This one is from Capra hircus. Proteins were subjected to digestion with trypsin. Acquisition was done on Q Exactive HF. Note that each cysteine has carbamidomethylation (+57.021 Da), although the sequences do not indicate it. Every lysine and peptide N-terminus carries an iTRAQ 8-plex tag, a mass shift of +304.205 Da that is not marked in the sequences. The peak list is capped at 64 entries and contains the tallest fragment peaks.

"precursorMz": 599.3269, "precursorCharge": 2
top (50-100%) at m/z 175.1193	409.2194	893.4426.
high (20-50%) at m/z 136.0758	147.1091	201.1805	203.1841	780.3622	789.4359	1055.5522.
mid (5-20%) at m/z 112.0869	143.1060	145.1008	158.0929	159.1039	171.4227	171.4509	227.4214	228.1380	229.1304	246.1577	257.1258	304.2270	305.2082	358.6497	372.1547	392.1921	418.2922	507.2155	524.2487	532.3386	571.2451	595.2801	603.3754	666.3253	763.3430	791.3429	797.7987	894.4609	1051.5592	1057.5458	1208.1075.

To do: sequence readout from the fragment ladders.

The precursor at m/z 599.3269 with charge 2+ has a neutral mass of 1196.639 Da.

y-ion ladder, read starting at the C-terminus, from H2O plus a proton (19.018):
y1 175.1193: +156.1015 = R
y2 246.1577: +71.0384 = A
y3 409.2194: +163.0617 = Y
y4 524.2487: +115.0293 = D
y5 595.2801: +71.0314 = A
y6 666.3253: +71.0452 = A
y7 780.3622: +114.0369 = N
What is left from the last y ion to MH+: 417.28 = L/I with the terminal +304.21

Reading the b ions from the N-terminus, with a proton (1.007) as the start:
b1 418.2922: +417.2849 = L/I with the terminal +304.21
b2 532.3386: +114.0464 = N
b3 603.3754: +71.0368 = A
b? 789.4359: +186.0605 = tentatively W, or A + D, or E + G, order unknown
Step from the final b ion to the whole peptide (MH+ - H2O): 390.20 = a stretch of undetermined residues

The matching peptide is INAADYAR; 1196.646 Da is its calculated mass. The steps do not tell L from I, so the letters chosen there are not shown by the ladders.

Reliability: 99%
Peaks accounted for: y1 +R 175.1193 | y2 +A 246.1577 | y3 +Y 409.2194 | y4 +D 524.2487 | y5 +A 595.2801 | y6 +A 666.3253 | y7 +N 780.3622 | b1 +I 418.2922 | b2 +N 532.3386 | b3 +A 603.3754 | b5 +AD 789.4359 | y1-17 158.0929 | y2-17 229.1304 | y3-17 392.1921 | y4-17 507.2155 | y7-17 763.3430 | internal NAA 257.1258 | immonium R-17 112.0869 | immonium Y 136.0758